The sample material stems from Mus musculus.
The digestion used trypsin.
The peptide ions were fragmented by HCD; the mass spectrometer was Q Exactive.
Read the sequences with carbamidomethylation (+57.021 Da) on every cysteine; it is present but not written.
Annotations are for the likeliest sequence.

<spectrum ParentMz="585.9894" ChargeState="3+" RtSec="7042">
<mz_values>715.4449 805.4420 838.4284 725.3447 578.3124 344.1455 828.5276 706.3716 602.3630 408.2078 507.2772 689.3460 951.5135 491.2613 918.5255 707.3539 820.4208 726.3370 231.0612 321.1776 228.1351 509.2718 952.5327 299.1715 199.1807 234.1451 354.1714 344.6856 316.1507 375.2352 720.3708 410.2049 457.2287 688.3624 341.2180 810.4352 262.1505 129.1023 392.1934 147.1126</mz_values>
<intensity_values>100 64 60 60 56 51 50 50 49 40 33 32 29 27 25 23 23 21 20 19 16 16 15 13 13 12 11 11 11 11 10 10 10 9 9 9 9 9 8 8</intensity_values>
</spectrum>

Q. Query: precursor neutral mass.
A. 1754.946 Da, obtained as 3 × (m/z − 1.00728).

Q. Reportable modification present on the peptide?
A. No reportable modification.

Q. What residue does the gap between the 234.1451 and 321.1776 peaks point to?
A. The spacing comes out at 87.0325. That corresponds to serine (S), residue mass 87.0320.

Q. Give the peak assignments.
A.
  129.1023 y1-H2O
  147.1126 y1
  228.1351 internal-VQ
  234.1451 y2
  299.1715 internal-VQA
  316.1507 internal-VSE
  321.1776 y3
  341.2180 internal-IVQ
  344.6856 y7-H2O(2+)
  392.1934 b5-H2O
  408.2078 y4
  410.2049 b5
  491.2613 b6-H2O
  507.2772 y5
  509.2718 b6
  578.3124 y6
  688.3624 y7-H2O
  689.3460 y7-NH3
  706.3716 y7
  725.3447 b8
  805.4420 y8
  810.4352 a9
  820.4208 b9-H2O
  838.4284 b9
  918.5255 y9
  951.5135 b10

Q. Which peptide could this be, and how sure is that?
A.
1) PAGPSVSELIVQAVSSSK - 0.99

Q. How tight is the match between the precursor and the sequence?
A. The theoretical value, m/z 585.9878, yields a relative error of +2.8 ppm.